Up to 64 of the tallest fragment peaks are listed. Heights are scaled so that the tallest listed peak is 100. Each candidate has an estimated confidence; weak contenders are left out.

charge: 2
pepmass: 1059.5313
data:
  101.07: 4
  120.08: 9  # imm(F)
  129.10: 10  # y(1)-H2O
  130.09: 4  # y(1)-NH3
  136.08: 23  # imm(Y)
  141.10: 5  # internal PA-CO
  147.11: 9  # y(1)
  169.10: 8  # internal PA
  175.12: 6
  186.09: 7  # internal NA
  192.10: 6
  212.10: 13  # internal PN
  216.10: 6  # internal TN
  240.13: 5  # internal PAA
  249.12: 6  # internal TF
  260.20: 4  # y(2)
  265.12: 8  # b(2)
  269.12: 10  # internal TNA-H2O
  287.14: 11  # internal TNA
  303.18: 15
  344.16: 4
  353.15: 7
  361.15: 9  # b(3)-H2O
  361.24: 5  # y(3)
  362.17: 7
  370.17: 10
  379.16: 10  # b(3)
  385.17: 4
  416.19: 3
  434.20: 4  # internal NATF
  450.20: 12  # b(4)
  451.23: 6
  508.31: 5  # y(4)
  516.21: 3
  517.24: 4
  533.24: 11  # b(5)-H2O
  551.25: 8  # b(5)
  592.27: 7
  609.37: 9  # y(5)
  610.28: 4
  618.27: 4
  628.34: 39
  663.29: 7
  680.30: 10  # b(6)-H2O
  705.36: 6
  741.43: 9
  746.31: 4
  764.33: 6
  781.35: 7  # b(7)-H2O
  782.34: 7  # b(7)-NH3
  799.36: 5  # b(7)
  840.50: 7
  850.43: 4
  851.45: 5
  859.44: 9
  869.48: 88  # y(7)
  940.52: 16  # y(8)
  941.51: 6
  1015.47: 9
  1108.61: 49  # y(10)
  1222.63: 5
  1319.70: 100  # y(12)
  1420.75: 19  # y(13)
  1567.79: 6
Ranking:
1) YTNATFTPNPAAPYTFTLK (secure, 99%)
Modifications: none | Error: +0.5 ppm | Species: Trypanosoma brucei | Order not shown by the fragments: Y1-T2, P8-N9, P10-A11, P13-Y14

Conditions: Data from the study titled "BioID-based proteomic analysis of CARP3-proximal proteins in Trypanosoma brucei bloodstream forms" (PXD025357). The sample was prepared from Trypanosoma brucei. Sample details: material: cells; time: bloodstream form. Digestion enzyme: trypsin. Tandem mass spectra were obtained on Q Exactive. Where isotope peaks gave a fragment's charge, it was converted to its singly charged m/z.